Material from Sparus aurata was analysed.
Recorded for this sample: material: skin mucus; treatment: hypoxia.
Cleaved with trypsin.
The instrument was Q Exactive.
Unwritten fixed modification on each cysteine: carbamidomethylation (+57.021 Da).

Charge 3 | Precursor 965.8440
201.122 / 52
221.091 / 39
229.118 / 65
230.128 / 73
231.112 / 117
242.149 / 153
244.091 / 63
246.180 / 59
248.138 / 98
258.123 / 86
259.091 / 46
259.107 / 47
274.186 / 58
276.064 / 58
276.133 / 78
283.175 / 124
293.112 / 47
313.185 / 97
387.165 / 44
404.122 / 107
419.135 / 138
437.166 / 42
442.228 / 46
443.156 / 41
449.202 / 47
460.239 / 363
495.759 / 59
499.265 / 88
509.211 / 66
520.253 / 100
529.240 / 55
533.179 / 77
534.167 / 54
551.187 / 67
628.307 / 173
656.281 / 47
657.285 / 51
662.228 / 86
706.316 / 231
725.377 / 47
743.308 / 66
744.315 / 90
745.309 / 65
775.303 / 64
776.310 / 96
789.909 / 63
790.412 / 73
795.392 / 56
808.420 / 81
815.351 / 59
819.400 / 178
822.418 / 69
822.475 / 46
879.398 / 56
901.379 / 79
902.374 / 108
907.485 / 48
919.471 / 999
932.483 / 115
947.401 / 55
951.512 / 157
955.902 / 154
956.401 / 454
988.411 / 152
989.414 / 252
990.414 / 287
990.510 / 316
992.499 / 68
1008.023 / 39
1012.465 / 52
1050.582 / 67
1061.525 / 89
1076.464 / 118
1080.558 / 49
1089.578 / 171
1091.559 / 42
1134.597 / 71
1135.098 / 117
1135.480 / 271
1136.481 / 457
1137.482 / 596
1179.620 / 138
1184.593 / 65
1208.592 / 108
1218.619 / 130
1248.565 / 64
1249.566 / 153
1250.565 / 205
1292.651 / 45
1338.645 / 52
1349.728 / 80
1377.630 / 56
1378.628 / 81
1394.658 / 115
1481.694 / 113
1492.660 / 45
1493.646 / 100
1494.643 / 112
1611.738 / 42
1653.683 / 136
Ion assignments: b3 at 242.149; y2 at 274.186; int(PGK) at 283.175; b4 at 313.185; int(AWE) at 387.165; y8++ at 460.239; y9++ at 495.759; b5 at 499.265; b6 at 628.307; b15++ at 789.909; b15++ isotope at 790.412; y7 at 822.418; y8 at 919.471; y9 at 990.510; y10 at 1089.578; y21++ at 1134.597; y21++ isotope at 1135.098; y11 at 1218.619
Proposed peptides:
1. AAVAWEPGKPLSIEEVEVAPPNAHEVR | 0.90
Mods: none
Elemental formula: C130H203N35O40
Theoretical neutral mass: 2894.4927 Da
Precursor error: +6.0 ppm
Intensity explained: 27%
Cleavages seen: 11 of 26
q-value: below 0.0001
Neutral mass: 2894.510 Da
Order not fixed by the main ion series: A1-V3, P7-E15, P21-E25, V26-R27